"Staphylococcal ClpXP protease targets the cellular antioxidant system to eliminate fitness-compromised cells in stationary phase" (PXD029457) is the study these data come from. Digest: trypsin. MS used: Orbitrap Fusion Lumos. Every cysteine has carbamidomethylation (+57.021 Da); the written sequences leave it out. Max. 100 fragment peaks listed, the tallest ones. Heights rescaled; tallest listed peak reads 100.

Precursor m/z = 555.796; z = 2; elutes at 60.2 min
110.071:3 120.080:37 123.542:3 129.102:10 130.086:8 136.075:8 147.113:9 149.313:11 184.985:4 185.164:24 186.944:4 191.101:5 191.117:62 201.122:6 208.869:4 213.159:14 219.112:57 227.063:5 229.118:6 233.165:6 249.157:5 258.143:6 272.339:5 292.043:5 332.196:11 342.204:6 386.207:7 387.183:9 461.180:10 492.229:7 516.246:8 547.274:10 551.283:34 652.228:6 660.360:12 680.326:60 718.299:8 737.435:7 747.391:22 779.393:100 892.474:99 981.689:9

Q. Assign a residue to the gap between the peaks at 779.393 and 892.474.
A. gap=113.081; residue=leucine or isoleucine (L/I); residue mass=113.084

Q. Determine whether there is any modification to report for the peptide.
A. Modifications to report: none.

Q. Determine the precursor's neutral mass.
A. Mass (neutral) 1109.577 Da, computed as (m/z − 1.00728) × 2.

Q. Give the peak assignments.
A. 120.080: F immonium, 129.102: y1-H2O, 130.086: y1-NH3, 147.113: y1, 185.164: int(LV-CO), 191.117: a2, 201.122: int(VE-CO), 213.159: int(LV), 219.112: b2, 229.118: int(VE), 258.143: y2-H2O, 332.196: b3, 342.204: int(LVE), 386.207: y3-H2O, 387.183: y3-NH3, 551.283: y4, 680.326: y5, 779.393: y6, 892.474: y7

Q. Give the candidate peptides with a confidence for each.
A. {"AFLVEFQEK": "99%"}

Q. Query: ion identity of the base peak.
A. Peak m/z 779.393 -> y6: the last 6 residues (VEFQEK), charge 1+.

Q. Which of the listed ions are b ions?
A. b2 and b3.